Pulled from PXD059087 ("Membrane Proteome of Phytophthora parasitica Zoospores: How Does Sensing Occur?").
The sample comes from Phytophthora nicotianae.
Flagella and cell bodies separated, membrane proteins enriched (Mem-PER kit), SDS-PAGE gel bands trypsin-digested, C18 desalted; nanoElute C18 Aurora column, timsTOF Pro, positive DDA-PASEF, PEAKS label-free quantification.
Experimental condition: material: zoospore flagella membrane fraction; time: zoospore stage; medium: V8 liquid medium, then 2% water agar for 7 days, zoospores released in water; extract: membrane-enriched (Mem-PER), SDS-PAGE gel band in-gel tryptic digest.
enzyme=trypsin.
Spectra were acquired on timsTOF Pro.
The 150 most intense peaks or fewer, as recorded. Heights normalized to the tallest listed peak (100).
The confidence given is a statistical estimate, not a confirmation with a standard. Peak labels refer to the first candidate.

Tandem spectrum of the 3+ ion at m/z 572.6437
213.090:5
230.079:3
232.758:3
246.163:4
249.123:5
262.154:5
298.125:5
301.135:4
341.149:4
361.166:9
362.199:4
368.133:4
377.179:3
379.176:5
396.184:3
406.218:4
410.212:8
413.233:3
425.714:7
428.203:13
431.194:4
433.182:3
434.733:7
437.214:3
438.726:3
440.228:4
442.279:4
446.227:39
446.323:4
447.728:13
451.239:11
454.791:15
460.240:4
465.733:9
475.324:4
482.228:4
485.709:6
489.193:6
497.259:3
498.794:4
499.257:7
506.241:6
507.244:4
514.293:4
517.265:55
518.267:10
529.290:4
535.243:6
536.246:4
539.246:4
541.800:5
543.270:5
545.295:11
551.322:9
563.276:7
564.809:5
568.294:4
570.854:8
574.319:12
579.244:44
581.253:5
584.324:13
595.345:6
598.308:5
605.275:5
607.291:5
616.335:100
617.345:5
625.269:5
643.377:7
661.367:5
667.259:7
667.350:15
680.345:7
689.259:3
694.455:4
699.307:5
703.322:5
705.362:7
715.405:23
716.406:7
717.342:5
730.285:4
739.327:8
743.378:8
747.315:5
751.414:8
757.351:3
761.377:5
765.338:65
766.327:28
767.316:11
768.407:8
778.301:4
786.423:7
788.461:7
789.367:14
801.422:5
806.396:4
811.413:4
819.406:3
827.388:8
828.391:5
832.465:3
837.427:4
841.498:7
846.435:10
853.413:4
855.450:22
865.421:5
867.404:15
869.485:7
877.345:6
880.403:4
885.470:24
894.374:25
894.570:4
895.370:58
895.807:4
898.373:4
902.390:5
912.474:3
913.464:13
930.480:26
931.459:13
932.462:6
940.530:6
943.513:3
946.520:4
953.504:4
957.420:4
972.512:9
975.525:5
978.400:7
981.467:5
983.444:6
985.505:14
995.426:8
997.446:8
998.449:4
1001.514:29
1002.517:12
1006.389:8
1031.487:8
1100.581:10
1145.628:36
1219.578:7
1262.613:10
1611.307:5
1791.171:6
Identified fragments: y4 446.23, y5 +A 517.27, y6 +V 616.34, y7 +V 715.41, b5 584.32, b7 +TT 786.42, b9 +SG 930.48, b10 +A 1001.51, b11 +V 1100.58, y5-H2O 499.26, y9-H2O²⁺ 413.23, y10-NH3 913.46, y15-H2O²⁺ 743.38, b7-H2O 768.41, b8-H2O 855.45, b9-H2O 912.47, y5+i 518.27, y7+i 716.41, b10+i 1002.52
Peptide candidates:
1. VIHYATTSGAVVAPDSK: good
Elemental formula: C76H122N20O25
Matched intensity: 28%
Bond coverage: 7 of 16
Measured neutral mass: 1714.909 Da
Peptide ends: one end was not made by the enzyme
Order taken from the database: V1-A5, S8-G9, P14-K17